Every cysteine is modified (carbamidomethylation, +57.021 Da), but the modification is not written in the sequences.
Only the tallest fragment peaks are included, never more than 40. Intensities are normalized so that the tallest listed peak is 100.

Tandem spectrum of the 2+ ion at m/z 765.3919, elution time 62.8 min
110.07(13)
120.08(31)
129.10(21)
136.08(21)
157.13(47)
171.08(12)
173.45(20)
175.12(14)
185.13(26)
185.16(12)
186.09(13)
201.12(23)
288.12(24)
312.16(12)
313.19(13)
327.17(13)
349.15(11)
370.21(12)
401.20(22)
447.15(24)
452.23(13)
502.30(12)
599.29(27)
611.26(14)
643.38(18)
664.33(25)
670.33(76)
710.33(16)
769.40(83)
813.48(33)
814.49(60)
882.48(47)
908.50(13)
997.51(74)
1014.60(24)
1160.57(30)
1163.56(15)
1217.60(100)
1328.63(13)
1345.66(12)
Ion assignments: 175.12: y1, 452.23: y3, 599.29: y4, 670.33: y5, 769.40: y6, 882.48: y7, 997.51: y8, 1160.57: y9, 1217.60: y10, 1345.66: y11, 185.13: b2, 313.19: b3, 370.21: b4, 1328.63: y11-NH3, 664.33: y11-H2O++, 157.13: a2, 186.09: int(QG), 349.15: int(QGY), 120.08: imm(F), 136.08: imm(Y)
Plausible peptides:
1. ALQGYDIVAFNYR, 0.99
Mods: none
Theoretical neutral mass: 1528.7674 Da
Bonds covered: 10 of 12
Protein: Abhydrolase (SMUL_3169, A0AA86E0V3)
Organism: Sulfurospirillum multivorans
Order not fixed by the main ion series: A1-L2, N11-Y12

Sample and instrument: The study covers Sulfurospirillum multivorans and Sulfurospirillum cavolei NBRC 109482. The sample: material: cells; extract: crude extract, short SDS gel cleanup. Proteins were cut into peptides with trypsin. The mass spectrometer used was Orbitrap Fusion, with HCD as the fragmentation method.